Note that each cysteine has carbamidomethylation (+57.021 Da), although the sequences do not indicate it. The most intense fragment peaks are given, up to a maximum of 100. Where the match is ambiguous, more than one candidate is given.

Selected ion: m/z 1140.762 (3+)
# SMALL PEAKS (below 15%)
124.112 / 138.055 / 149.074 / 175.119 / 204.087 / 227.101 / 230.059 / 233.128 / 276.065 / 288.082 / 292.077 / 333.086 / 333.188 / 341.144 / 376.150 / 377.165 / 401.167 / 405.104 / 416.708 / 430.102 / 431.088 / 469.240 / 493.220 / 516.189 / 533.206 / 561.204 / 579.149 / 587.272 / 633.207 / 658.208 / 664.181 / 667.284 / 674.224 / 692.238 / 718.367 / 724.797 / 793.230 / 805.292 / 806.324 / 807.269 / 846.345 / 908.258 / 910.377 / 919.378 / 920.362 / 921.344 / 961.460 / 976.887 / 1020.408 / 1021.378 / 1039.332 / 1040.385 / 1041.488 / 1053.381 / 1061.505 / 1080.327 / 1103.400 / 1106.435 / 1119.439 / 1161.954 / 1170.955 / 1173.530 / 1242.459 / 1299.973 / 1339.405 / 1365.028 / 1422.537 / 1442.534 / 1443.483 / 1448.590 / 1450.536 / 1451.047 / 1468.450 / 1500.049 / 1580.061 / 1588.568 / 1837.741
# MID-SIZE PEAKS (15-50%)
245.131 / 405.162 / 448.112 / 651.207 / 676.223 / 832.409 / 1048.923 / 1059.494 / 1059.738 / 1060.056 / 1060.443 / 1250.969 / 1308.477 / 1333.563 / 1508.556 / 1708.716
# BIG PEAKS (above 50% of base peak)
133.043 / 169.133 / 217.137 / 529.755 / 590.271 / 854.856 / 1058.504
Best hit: LMCN[+0.9840]GDLDCEDGSDEPYDCDPENKPCGTR 0.99
PTMs: deamidation on N4
Elemental formula: C133H202N38O58S5
Share of listed intensity explained: 73%
Backbone bonds with an ion: 26 of 28
Protein's organism: Dicentrarchus labrax
Peak annotations: 175.119 -> y1, 333.188 -> y3, 493.220 -> y4, 590.271 -> y5, 718.367 -> y6, 832.409 -> y7, 416.708 -> y7 2+, 961.460 -> y8, 1058.504 -> y9, 529.755 -> y9 2+, 1173.530 -> y10, 587.272 -> y10 2+, 1333.563 -> y11, 667.284 -> y11 2+, 1448.590 -> y12, 724.797 -> y12 2+, 806.324 -> y13 2+, 1708.716 -> y14, 854.856 -> y14 2+, 1837.741 -> y15, 919.378 -> y15 2+, 976.887 -> y16 2+, 1020.408 -> y17 2+, 1048.923 -> y18 2+, 1106.435 -> y19 2+, 1170.955 -> y20 2+, 1250.969 -> y21 2+, 1308.477 -> y22 2+, 1365.028 -> y23 2+, 1422.537 -> y24 2+, 1451.047 -> y25 2+, 1508.556 -> y26 2+, 1588.568 -> y27 2+, 245.131 -> b2, 405.162 -> b3, 692.238 -> b6, 1041.488 -> y9-NH3, 846.345 -> y14-NH3 2+, 910.377 -> y15-H2O 2+, 1161.954 -> y20-H2O 2+, 1242.459 -> y21-NH3 2+, 1299.973 -> y22-NH3 2+, 1442.534 -> y25-NH3 2+, 1500.049 -> y26-NH3 2+, 1580.061 -> y27-NH3 2+, 674.224 -> b6-H2O, 217.137 -> a2, 377.165 -> a3, 227.101 -> internal-EP, 276.065 -> internal-CN[+0.9840], 288.082 -> internal-N[+0.9840]GD, 292.077 -> internal-MC, 333.086 -> internal-CN[+0.9840]G, 341.144 -> internal-PEN, 376.150 -> internal-PYD, 401.167 -> internal-N[+0.9840]GDL, 448.112 -> internal-CN[+0.9840]GD, 469.240 -> internal-PENK, 651.207 -> internal-PYDCD, 133.043 -> immonium C(cam)

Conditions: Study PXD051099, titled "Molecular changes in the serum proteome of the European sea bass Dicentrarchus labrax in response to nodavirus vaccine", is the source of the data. The sample was sourced from Dicentrarchus labrax. Recorded for this sample: material: blood serum. The digestion used trypsin. Recorded on Orbitrap Exploris 480.